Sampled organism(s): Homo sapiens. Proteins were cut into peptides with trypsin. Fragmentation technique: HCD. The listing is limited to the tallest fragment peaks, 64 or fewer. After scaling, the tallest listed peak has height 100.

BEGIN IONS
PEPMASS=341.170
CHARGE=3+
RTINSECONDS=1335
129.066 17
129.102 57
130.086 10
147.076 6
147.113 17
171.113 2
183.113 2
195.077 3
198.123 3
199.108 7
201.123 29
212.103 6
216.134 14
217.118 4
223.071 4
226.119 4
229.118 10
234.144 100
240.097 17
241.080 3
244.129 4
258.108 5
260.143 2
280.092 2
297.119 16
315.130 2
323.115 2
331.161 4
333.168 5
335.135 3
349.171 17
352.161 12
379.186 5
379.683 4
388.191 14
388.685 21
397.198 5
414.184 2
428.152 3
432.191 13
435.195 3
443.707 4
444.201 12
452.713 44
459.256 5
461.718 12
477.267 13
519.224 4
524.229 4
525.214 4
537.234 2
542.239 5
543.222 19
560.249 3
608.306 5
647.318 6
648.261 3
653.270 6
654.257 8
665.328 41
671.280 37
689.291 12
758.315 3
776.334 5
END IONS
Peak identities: y1 +K (147.113), y2 +S (234.144), y3 +D (349.171), y4 +K (477.267), y5 +M (608.306), y6 +G (665.328), y6^2 (333.168), y7^2 +Q (397.198), y8^2 +E (461.718), b2 +VE (229.118), y1-H2O (129.102), y1-NH3 (130.086), y2-H2O (216.134), y2-NH3 (217.118), y3-H2O (331.161), y4-H2O (459.256), y6-H2O (647.318), y7-H2O^2 (388.191), y7-NH3^2 (388.685), y8-H2O^2 (452.713), a2 (201.123), internal EQ-H2O (240.097), internal KD (244.129), internal EQ (258.108), internal MK (260.143), internal EQG-H2O (297.119), internal EQG (315.130), internal GMKD (432.191)
Candidates, best first:
1) VEQGMKDSK: secure
Mods: none
Theoretical neutral mass: 1020.4910 Da
Bond coverage: 8 of 8
Measured neutral mass: 1020.488 Da